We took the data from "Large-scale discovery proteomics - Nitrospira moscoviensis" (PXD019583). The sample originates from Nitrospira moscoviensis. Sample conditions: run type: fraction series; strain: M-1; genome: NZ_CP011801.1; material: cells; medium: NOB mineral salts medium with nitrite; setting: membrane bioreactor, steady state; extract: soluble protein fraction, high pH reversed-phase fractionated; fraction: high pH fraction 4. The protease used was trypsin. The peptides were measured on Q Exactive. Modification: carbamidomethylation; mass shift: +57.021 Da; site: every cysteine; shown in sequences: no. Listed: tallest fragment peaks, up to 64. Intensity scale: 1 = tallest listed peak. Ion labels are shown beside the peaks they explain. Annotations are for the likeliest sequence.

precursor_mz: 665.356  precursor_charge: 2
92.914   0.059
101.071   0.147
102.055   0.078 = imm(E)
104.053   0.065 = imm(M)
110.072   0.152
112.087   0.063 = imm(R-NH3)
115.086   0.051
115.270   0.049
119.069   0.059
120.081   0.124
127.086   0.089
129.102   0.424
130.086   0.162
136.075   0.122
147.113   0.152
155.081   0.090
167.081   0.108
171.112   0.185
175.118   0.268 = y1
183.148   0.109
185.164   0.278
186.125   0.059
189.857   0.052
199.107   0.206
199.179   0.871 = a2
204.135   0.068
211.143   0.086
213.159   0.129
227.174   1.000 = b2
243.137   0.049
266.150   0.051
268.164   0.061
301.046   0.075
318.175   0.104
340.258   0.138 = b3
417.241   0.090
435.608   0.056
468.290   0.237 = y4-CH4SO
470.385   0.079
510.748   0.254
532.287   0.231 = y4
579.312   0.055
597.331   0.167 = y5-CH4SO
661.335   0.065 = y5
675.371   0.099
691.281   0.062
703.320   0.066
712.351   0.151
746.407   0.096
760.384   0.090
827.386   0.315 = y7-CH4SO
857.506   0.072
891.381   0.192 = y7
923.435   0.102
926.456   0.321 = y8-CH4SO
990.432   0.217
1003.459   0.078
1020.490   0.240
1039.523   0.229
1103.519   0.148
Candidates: {"ILIVDDEPLM(ox)R": 0.99}
Modifications: oxidation on M10
Intensity explained: 42%
Bond coverage: 6 of 10
Protein: Sigma-54 dependent transcriptional regulator (NITMOv2_3630, A0A0K2GHD4)
Position in protein: 6-16
Organism: Nitrospira moscoviensis
Precursor neutral mass: 1328.697 Da
Stretches of unproven order: P8-M10